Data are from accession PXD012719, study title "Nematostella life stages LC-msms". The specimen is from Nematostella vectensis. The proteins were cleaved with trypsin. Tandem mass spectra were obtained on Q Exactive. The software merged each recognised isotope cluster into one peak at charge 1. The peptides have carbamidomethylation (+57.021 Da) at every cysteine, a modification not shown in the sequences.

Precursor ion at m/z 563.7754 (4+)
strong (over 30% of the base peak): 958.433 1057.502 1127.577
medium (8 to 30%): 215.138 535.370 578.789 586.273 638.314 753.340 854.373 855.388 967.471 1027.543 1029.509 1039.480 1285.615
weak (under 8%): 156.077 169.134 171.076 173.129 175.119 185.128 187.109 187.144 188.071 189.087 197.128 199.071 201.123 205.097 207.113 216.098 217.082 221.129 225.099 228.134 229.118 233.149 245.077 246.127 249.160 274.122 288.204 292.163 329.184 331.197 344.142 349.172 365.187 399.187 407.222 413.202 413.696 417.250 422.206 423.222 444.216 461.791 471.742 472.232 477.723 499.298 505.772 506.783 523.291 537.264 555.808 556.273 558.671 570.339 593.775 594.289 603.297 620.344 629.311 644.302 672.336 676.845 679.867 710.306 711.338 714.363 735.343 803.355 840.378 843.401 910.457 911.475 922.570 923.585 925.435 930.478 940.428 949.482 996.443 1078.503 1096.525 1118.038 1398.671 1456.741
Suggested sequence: RGGSGGNKEDVVELTDTNFEK
Reliability: 99%
Chemical formula: C93H150N28O37
Theoretical neutral mass: 2251.0717 Da
Bond coverage: 13 of 20
Protein: protein disulfide-isomerase (NEMVEDRAFT_v1g117546, A7SGL1)
Residues: 140-160
Species: Nematostella vectensis
Observed mass: 2251.072 Da
Order not fixed by the main ion series: R1-G6, F19-K21
Matched peaks: 187.14 (int(LT-CO)), 189.09 (int(TD-CO)), 197.13 (int(LT-H2O)), 199.07 (int(TD-H2O)), 201.12 (int(VE-CO)), 215.14 (int(LT)), 216.10 (int(TN)), 217.08 (int(TD)), 229.12 (int(VE)), 245.08 (int(ED)), 344.14 (int(EDV)), 349.17 (b8-NH3++), 413.20 (b9-H2O++), 413.70 (b9-NH3++), 422.21 (b9++), 423.22 (y3), 472.23 (b6), 537.26 (y4), 556.27 (y14+++), 578.79 (b12++), 586.27 (b7), 594.29 (y15+++), 638.31 (y5), 714.36 (b8), 753.34 (y6), 843.40 (b9), 854.37 (y7), 940.43 (b10-H2O), 958.43 (b10), 967.47 (y8), 1029.51 (a11), 1039.48 (b11-H2O), 1057.50 (b11), 1078.50 (y9-H2O), 1096.53 (y9), 1285.62 (b13)